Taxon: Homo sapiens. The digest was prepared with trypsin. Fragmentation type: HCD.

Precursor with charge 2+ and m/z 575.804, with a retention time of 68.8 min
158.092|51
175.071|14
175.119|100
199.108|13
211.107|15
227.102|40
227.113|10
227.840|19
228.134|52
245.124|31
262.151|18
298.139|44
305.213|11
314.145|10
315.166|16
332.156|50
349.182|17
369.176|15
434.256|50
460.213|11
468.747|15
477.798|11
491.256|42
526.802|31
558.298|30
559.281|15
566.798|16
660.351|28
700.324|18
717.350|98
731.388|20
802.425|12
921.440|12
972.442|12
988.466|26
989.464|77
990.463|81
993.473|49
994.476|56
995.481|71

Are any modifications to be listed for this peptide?
Yes, this peptide carries a TMTpro tag on the N-terminus.

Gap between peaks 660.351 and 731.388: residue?
The step is 71.037; alanine (A) has residue mass 71.037 and matches it.

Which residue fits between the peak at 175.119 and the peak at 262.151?
gap=87.032; residue=serine (S); residue mass=87.032

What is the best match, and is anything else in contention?
(+304.21)-EPEAASSR (almost certain, 99%)

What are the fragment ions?
* 158.09 = y1-NH3
* 175.07 = SS internal
* 175.12 = y1
* 199.11 = PE-CO internal
* 227.10 = PE internal
* 245.12 = y2-NH3
* 262.15 = y2
* 298.14 = PEA internal
* 305.21 = cleaved tag
* 332.16 = y3-NH3
* 349.18 = y3
* 369.18 = PEAA internal
* 434.26 = b1
* 491.26 = y5
* 566.80 = prec-H2O 2+
* 660.35 = b3
* 700.32 = y7-NH3
* 717.35 = y7
* 731.39 = b4
* 802.43 = b5

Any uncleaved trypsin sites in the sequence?
It has none.